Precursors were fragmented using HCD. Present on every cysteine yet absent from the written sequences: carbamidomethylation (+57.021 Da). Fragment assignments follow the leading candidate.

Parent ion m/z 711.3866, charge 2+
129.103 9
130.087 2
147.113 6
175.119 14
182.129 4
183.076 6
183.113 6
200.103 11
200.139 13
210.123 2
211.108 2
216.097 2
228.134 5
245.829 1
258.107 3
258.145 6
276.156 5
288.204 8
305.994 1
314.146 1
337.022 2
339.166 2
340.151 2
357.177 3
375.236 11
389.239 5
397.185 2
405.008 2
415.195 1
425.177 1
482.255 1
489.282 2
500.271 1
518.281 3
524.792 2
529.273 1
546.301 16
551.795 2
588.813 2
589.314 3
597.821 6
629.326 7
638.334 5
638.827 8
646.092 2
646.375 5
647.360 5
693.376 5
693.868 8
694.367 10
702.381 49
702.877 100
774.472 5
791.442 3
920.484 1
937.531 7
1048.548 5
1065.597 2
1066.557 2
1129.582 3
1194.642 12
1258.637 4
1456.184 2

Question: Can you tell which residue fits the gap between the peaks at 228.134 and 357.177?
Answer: A gap of 129.043 fits glutamate (E), residue mass 129.043.

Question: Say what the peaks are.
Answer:
129.103	y_1-H2O+
130.087	y_1-NH3+
147.113	y_1+
200.139	a_2+
210.123	b_2-H2O+
211.108	b_2-NH3+
228.134	b_2+
258.107	internal EQ
258.145	y_2-H2O+
276.156	y_2+
339.166	b_3-H2O+
340.151	b_3-NH3+
357.177	b_3+
389.239	y_3+
500.271	y_4-H2O+
518.281	y_4+
524.792	y_8-NH3++
588.813	y_9-H2O++
589.314	y_9-NH3++
597.821	y_9++
629.326	b_10-H2O++
638.334	b_10++
646.375	y_5+
647.360	y_10++
702.381	parent-H2O++
702.877	parent-NH3++
774.472	y_6+
937.531	y_7+
1065.597	y_8+
1129.582	b_9-NH3+
1194.642	y_9+
1258.637	b_10-NH3+

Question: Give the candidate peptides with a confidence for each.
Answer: QVEQYKKELEK (prob. 99%)

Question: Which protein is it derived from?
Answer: Prelamin-A/C (LMNA, P02545), residues 255 to 265.